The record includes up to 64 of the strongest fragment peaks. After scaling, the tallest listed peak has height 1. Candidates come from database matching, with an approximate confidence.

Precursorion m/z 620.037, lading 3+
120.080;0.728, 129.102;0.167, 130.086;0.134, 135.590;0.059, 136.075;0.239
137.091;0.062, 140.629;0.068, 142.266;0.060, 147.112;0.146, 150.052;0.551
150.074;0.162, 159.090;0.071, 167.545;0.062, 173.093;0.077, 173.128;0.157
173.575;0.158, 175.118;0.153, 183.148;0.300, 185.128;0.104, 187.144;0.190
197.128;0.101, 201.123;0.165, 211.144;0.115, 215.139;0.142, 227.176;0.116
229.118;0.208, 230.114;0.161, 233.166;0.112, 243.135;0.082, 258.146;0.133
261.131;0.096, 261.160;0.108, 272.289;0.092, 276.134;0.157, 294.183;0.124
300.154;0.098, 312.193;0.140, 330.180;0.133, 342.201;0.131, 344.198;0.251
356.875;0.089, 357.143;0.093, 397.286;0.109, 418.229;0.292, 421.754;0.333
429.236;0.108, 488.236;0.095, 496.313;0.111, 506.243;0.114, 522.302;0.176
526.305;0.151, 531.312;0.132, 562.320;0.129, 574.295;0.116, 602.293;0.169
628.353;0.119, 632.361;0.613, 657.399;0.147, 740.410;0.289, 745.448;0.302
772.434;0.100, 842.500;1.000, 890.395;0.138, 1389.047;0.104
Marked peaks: 147.112 is y1, 418.229 is y4, 531.312 is y5, 632.361 is y6, 745.448 is y7, 842.500 is y8, 421.754 is y8^2, 215.139 is b2, 562.320 is b5, 129.102 is y1-H2O, 130.086 is y1-NH3, 258.146 is y2-H2O, 197.128 is b2-H2O, 344.198 is b3-H2O, 657.399 is b6-H2O, 187.144 is a2, 173.128 is int LS-CO, 183.148 is int LP-CO, 185.128 is int IA, 201.123 is int LS, 211.144 is int LP, 227.176 is int LL, 229.118 is int LD, 233.166 is int FL-CO, 261.160 is int FL, 294.183 is int PLT-H2O, 312.193 is int PLT, 342.201 is int LLD, 429.236 is int SLLD, 496.313 is int PLTIA, 120.080 is imm. F
Match: LTFLSLLDLPLTIAAEK (very strong)
PTMs: none
Chemical formula: C88H148N18O25
Calculated mass: 1857.0863 Da
Bonds covered: 8 of 16
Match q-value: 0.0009
Protein match: Antigen peptide transporter 2 (Tap2, P36371)
Organism: Mus musculus
Measured neutral mass: 1857.089 Da
Stretches of unproven order: L1-T2, F3-S5, L6-L9, A14-E16

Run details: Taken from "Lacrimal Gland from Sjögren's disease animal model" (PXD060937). Material from Mus musculus was analysed. The sample: material: lacrimal gland; strain: NOR/LtJ (NOD-derived); health: Sjögren's disease model (dry eye); time: 38 weeks of age; extract: urea lysate, S-Trap tryptic digest. Digested with trypsin. Peptides were fragmented with HCD and the spectra were recorded on Orbitrap Fusion ETD.